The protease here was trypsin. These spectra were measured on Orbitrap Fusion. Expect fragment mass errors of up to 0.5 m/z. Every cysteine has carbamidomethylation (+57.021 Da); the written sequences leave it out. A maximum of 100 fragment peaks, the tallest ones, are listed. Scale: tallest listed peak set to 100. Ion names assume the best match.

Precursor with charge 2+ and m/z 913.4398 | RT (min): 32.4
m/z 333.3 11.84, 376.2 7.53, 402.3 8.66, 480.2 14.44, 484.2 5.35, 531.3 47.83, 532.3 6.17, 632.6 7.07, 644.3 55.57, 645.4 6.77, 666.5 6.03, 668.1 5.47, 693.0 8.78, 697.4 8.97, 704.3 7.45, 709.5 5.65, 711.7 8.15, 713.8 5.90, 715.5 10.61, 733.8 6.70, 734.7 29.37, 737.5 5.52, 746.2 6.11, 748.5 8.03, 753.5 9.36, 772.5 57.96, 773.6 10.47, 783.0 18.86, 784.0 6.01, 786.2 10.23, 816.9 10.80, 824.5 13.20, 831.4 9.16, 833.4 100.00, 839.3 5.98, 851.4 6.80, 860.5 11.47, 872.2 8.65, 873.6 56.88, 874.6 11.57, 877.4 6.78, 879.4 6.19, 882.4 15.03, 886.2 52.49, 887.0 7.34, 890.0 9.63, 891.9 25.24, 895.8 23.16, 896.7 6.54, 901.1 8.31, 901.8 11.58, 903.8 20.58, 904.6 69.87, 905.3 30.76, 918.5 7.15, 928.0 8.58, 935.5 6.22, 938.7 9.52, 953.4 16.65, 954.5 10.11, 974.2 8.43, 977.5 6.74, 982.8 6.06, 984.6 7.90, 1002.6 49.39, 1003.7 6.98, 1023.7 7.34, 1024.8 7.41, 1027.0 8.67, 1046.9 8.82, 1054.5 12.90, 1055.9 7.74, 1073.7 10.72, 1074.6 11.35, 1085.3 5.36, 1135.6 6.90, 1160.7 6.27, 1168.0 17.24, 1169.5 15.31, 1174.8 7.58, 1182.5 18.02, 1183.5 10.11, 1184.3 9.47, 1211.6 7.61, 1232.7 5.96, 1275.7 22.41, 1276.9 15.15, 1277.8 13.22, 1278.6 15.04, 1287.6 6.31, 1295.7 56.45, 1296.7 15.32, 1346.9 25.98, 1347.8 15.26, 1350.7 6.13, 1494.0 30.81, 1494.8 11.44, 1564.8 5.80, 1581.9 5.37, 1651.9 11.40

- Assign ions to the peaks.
  333.3 [b(3)+], 402.3 [y(3)+], 480.2 [b(4)+], 531.3 [y(4)+], 532.3 [y(4)+ M+1], 644.3 [y(5)+], 645.4 [y(5)+ M+1], 697.4 [y(6)-H2O+], 715.5 [y(6)+], 753.5 [b(7)+], 772.5 [y(7)+], 773.6 [y(7)+ M+1], 783.0 [y(15)++], 824.5 [b(8)+], 873.6 [y(8)+], 874.6 [y(8)+ M+1], 904.6 [precursor-H2O++], 905.3 [precursor-NH3++], 935.5 [b(9)-H2O+], 953.4 [b(9)+], 954.5 [b(9)+ M+1], 984.6 [y(9)-H2O+], 1002.6 [y(9)+], 1003.7 [y(9)+ M+1], 1054.5 [b(10)+], 1073.7 [y(10)+], 1160.7 [y(11)+], 1182.5 [b(12)+], 1183.5 [b(12)+ M+1], 1275.7 [y(12)+], 1276.9 [y(12)+ M+1], 1278.6 [b(13)-NH3+], 1295.7 [b(13)+], 1296.7 [b(13)+ M+1], 1346.9 [y(13)+], 1347.8 [y(13)+ M+1], 1564.8 [y(15)+], 1651.9 [b(16)+]

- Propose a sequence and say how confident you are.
  NFAFADSAETGAIENLR 0.99

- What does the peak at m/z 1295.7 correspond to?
  It is b(13)+ at m/z 1295.7: the first 13 residues (NFAFADSAETGAI), charge 1+.

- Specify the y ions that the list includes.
  y3, y4, y5, y6, y7, y8, y9, y10, y11, y12, y13 and y15.

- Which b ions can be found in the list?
  b3, b4, b7, b8, b9, b10, b12, b13 and b16.

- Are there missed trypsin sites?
  Missed cleavages: none.